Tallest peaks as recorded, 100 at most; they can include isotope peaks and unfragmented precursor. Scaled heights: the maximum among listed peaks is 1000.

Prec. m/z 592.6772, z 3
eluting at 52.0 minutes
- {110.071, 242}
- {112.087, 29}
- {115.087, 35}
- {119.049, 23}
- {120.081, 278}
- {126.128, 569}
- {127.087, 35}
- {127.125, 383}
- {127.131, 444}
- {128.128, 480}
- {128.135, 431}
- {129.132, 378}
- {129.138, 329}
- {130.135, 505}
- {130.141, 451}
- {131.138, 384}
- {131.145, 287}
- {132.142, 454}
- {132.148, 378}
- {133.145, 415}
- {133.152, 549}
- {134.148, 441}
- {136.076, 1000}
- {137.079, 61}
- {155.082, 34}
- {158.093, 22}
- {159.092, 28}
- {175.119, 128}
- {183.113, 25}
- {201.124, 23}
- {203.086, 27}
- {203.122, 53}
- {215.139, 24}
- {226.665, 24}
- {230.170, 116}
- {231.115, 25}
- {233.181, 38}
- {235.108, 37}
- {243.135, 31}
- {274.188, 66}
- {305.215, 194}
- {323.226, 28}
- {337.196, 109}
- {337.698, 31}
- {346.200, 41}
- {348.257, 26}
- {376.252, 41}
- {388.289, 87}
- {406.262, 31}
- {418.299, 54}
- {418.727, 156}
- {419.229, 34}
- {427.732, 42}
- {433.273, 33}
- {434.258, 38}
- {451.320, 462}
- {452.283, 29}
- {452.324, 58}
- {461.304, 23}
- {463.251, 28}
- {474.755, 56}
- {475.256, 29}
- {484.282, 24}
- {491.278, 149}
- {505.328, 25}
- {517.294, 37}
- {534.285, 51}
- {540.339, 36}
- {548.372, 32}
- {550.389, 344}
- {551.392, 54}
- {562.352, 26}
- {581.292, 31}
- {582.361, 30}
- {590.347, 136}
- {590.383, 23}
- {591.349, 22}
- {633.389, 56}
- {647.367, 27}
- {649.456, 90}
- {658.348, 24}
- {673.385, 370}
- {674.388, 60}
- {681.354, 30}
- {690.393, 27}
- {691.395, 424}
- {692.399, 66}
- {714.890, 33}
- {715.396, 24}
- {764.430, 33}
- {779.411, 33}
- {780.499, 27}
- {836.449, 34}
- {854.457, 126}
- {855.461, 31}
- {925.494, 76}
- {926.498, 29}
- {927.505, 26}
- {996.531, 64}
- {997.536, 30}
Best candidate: [TMTpro]-ADVTYAAMVVK[TMTpro], almost certain, 99%
Chemical formula: C68[13C]14H136N14[15N]4O22S
Precursor mass error: -2.8 ppm
Intensity explained: 81%
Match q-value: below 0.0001
Observed mass: 1775.010 Da
Matched peaks: y1 451.320 | y2 550.389 | y3 649.456 | y4 780.499 | b1 376.252 | b2 491.278 | b3 590.347 | b4 691.395 | b5 854.457 | b6 925.494 | b7 996.531 | b4-H2O 673.385 | b5-H2O 836.449 | a1 348.257 | a3 562.352 | internal VT-H2O 183.113 | internal VT 201.124 | internal AM 203.086 | internal MV-CO 203.122 | internal MV 231.115 | internal YA 235.108 | immonium Y 136.076 | tag ion 305.215 | reporter ion 126.128 | reporter ion 127.125 | reporter ion 127.131 | reporter ion 128.128 | reporter ion 128.135 | reporter ion 129.132 | reporter ion 129.138 | reporter ion 130.135 | reporter ion 130.141 | reporter ion 131.138 | reporter ion 131.145 | reporter ion 132.142 | reporter ion 132.148 | reporter ion 133.145 | reporter ion 133.152 | reporter ion 134.148 | immonium Y M+1 137.079 | y1 M+1 452.324 | y2 M+1 551.392 | b3 M+1 591.349 | b4-H2O M+1 674.388 | b4 M+1 692.399 | b5 M+1 855.461 | b6 M+1 926.498 | b6 M+2 927.505 | b7 M+1 997.536

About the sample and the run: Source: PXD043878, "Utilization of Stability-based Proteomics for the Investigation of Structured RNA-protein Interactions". The sample comes from Homo sapiens. Sample details: strain: LNCaP; material: nuclear lysate. The protein sample was treated with trypsin for digestion. Mass spectrometer Orbitrap Exploris 480, fragmentation HCD.